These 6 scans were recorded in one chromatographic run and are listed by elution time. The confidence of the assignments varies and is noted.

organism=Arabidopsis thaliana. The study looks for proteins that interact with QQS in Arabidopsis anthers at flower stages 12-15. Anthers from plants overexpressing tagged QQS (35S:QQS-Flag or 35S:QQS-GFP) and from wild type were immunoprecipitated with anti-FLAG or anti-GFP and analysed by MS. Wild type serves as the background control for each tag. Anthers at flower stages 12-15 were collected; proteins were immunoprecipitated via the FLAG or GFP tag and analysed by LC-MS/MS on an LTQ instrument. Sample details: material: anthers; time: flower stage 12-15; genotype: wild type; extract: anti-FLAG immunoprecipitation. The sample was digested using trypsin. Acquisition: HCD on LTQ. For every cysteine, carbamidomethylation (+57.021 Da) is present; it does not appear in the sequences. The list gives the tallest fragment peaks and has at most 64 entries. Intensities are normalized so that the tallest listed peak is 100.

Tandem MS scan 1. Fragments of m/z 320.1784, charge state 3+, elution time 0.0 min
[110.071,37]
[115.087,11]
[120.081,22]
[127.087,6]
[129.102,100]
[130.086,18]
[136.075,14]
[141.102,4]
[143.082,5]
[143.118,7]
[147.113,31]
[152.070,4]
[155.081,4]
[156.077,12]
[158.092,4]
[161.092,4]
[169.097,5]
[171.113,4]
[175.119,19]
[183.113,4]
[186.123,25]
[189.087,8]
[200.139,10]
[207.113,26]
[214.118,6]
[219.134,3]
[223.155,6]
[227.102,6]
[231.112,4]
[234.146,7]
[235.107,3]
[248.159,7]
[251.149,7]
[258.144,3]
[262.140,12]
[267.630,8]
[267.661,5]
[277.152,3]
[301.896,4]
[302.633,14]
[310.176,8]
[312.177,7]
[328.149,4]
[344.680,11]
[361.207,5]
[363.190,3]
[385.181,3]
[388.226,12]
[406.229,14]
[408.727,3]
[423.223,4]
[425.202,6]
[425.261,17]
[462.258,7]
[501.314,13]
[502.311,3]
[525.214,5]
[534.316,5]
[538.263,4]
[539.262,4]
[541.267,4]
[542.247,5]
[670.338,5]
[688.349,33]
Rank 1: none found

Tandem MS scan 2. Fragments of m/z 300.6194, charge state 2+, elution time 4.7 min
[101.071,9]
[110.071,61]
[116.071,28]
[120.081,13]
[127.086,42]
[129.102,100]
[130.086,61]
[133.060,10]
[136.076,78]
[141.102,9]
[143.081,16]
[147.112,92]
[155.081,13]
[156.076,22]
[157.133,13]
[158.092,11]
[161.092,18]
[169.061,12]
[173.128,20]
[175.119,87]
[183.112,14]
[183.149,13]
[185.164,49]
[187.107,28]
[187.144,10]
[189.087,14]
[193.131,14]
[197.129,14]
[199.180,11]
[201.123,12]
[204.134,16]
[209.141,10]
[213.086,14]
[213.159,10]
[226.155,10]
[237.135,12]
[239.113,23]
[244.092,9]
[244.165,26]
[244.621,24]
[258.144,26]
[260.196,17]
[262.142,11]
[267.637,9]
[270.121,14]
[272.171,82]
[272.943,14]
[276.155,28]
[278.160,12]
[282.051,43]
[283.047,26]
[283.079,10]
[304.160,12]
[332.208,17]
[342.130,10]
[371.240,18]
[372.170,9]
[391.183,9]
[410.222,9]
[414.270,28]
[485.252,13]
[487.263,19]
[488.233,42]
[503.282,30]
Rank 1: no peptide assigned

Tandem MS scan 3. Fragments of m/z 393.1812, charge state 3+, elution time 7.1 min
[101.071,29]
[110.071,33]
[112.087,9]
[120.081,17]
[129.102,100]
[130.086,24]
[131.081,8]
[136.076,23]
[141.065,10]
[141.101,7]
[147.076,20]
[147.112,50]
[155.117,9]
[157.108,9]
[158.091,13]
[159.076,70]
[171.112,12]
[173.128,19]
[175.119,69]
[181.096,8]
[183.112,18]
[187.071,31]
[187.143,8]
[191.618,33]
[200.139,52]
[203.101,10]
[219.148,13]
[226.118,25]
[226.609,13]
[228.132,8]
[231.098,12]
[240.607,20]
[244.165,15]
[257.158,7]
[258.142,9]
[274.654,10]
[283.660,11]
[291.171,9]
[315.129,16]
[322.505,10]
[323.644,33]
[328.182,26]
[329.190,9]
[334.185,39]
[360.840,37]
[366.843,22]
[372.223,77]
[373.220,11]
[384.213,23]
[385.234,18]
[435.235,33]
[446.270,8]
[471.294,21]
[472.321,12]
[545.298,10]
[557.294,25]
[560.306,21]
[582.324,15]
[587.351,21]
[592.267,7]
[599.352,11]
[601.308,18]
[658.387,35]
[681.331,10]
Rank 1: unassigned

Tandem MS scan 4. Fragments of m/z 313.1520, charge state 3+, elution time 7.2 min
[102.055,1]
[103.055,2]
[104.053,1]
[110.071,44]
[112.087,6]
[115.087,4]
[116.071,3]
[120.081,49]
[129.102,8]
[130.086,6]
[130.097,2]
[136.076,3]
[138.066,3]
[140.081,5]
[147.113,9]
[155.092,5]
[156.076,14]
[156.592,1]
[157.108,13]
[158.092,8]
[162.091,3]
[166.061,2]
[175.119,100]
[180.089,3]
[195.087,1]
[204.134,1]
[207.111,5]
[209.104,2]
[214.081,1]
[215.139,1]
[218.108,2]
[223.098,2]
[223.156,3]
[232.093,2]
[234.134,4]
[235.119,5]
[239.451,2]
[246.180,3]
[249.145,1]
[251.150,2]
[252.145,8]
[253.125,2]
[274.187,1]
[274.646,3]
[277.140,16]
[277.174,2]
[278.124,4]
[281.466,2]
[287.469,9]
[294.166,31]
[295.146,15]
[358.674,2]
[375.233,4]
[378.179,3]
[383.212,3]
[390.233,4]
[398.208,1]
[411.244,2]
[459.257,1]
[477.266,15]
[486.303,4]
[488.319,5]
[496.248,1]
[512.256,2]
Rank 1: no peptide assigned

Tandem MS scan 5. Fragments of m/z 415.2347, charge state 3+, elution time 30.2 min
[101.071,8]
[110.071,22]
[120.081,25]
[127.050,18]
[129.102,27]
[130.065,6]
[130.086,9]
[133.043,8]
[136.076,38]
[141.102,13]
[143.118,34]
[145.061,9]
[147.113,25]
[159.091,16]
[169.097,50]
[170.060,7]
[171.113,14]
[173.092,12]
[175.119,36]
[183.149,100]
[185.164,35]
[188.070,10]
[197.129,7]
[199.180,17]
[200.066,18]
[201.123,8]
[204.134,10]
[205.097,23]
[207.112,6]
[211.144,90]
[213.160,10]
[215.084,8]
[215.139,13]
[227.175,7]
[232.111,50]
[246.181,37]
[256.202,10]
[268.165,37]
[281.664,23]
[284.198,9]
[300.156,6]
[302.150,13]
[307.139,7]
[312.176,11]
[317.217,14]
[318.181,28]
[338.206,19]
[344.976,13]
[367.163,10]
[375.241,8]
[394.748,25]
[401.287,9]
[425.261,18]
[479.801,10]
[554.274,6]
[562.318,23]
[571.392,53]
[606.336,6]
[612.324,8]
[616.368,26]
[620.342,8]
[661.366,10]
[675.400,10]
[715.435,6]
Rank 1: no reliable match

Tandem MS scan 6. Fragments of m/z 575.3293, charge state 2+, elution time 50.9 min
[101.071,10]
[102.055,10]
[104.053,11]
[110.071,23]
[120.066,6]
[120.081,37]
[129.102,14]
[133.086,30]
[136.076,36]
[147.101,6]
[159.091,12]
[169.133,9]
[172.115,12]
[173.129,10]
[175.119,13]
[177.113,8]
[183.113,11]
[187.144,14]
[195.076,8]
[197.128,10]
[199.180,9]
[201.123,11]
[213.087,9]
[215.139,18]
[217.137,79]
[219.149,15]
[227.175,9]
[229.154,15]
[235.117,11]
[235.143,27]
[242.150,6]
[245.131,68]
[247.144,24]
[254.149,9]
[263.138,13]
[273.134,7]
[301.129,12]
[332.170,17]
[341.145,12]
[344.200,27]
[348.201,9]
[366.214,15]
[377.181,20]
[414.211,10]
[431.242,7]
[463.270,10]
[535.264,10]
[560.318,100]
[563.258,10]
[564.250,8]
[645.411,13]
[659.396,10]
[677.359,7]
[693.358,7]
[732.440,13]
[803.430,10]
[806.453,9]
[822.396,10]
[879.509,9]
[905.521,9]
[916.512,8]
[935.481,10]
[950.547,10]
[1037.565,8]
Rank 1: not identified